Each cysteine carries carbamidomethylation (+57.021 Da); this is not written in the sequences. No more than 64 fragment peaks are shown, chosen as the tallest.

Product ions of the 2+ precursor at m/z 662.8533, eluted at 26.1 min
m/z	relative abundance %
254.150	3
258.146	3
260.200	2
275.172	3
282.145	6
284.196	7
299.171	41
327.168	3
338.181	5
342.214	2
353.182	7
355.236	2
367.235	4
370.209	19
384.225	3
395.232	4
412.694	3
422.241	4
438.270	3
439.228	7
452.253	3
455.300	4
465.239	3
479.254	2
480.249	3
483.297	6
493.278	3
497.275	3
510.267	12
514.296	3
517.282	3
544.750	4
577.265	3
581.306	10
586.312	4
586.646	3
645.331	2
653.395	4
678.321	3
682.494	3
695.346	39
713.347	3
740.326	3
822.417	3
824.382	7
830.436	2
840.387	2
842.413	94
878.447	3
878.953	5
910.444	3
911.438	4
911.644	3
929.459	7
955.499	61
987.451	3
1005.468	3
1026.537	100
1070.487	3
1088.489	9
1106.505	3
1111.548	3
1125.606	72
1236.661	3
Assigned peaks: b3-NH3 282.145, int(VAL) 284.196, b3 299.171, y2 338.181, a4 342.214, b4-NH3 353.182, b4 370.209, y3 439.228, a5 455.300, b5 483.297, y4 510.267, y5 581.306, y6-NH3 678.321, y6 695.346, y7 842.413, y8 955.499, y9 1026.537, y10 1125.606
Best hit: AQVALFNAATYR
ID confidence: 0.99
Modifications: none
Molecular formula: C60H93N17O17
Error: -1.1 ppm
Intensity explained: 76%
Protein: Tetratricopeptide repeat protein (MXAN_4870, Q1D2U5)
Protein positions: 853-864
Measured neutral mass: 1323.692 Da
Order taken from the database: A1-Q2, Y11-R12

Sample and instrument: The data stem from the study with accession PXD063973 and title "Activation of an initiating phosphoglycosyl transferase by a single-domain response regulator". The sample was sourced from Myxococcus xanthus DK 1622. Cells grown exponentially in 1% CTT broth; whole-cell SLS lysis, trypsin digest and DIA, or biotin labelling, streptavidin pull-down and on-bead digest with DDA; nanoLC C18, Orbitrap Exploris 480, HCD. Experimental condition: strain: DK1622 background; material: cells. enzyme=trypsin. The fragmentation method was HCD, and the measurements were made on Orbitrap Exploris 480.